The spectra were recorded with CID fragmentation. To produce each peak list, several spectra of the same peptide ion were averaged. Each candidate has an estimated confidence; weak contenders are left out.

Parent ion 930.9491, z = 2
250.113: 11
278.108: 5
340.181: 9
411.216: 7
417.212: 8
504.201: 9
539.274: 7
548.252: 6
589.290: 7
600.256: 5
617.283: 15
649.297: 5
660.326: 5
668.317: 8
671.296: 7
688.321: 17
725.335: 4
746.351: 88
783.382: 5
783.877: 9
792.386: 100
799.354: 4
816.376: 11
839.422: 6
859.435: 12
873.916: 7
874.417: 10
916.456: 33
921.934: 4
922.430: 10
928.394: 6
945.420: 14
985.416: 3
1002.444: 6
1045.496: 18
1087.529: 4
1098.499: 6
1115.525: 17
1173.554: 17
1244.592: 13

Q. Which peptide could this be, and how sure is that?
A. NYPELAQEGLPTMNQR
Chance of being right: 99%

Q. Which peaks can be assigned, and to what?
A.
* 250.113 = a2
* 278.108 = b2
* 340.181 = PEL internal
* 411.216 = PELA internal
* 417.212 = y3
* 504.201 = b4
* 539.274 = PELAQ internal
* 548.252 = y4
* 589.290 = a5
* 600.256 = b5-NH3
* 617.283 = b5
* 649.297 = y5
* 660.326 = a6
* 668.317 = PELAQE internal
* 671.296 = b6-NH3
* 688.321 = b6
* 746.351 = y6
* 783.382 = y14-H2O++
* 783.877 = y14-NH3++
* 792.386 = y14++
* 799.354 = b7-NH3
* 816.376 = b7
* 859.435 = y7
* 873.916 = y15++
* 874.417 = y15++ 13C
* 916.456 = y8
* 921.934 = parent-H2O++
* 922.430 = parent-NH3++
* 928.394 = b8-NH3
* 945.420 = b8
* 985.416 = b9-NH3
* 1002.444 = b9
* 1045.496 = y9
* 1087.529 = a10
* 1098.499 = b10-NH3
* 1115.525 = b10
* 1173.554 = y10
* 1244.592 = y11

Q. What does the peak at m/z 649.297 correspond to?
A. mz=649.297; ion=y5; description=the last 5 residues (TMNQR), charge 1+

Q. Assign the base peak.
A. What appears at m/z 792.386 is y14++, namely the last 14 residues (PELAQEGLPTMNQR), charge 2+.